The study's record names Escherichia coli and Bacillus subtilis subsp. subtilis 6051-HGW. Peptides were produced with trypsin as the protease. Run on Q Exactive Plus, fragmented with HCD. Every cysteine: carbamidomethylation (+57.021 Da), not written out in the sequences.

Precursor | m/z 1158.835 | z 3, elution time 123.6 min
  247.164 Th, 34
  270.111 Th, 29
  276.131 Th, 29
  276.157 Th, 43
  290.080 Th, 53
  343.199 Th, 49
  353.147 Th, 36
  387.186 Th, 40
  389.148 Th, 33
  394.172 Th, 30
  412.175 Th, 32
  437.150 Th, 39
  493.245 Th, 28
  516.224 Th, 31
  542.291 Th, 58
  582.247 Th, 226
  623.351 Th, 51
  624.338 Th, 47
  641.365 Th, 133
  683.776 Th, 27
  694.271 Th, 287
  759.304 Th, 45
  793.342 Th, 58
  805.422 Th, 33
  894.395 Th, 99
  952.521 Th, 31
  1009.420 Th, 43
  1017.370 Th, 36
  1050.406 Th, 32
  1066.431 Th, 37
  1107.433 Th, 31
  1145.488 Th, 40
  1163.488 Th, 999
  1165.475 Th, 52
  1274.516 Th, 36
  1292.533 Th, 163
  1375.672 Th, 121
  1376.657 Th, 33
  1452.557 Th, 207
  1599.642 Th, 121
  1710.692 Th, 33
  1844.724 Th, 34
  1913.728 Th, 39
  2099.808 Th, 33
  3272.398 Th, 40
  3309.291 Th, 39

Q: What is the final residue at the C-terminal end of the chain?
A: K (lysine).

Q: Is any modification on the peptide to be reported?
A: Negative.

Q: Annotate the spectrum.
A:
276.157 → y2
694.271 → y5
793.342 → y6
894.395 → y7
1009.420 → y8
1066.431 → y9
1163.488 → y10
582.247 → y10++
1292.533 → y11
1452.557 → y12
1599.642 → y13
1913.728 → y16
2099.808 → y17
1050.406 → y17++
343.199 → b4
542.291 → b6
641.365 → b7
1375.672 → b13
387.186 → y3-H2O
516.224 → y4-H2O
1145.488 → y10-H2O
1274.516 → y11-H2O
1710.692 → y14-NH3
623.351 → b7-H2O
624.338 → b7-NH3
270.111 → int(PGD)
290.080 → int(CE)
389.148 → int(QEM)
437.150 → int(FCE)

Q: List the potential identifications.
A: GTALQAVFQEMQAWADQFCEPGDTVCEEEK (prob. 0.99)

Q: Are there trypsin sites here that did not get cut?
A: The peptide contains none.

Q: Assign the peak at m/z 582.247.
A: m/z 582.247 = y10++; the last 10 residues (PGDTVCEEEK), charge 2+.

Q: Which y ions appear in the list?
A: y2, y5, y6, y7, y8, y9, y10, y11, y12, y13, y16 and y17.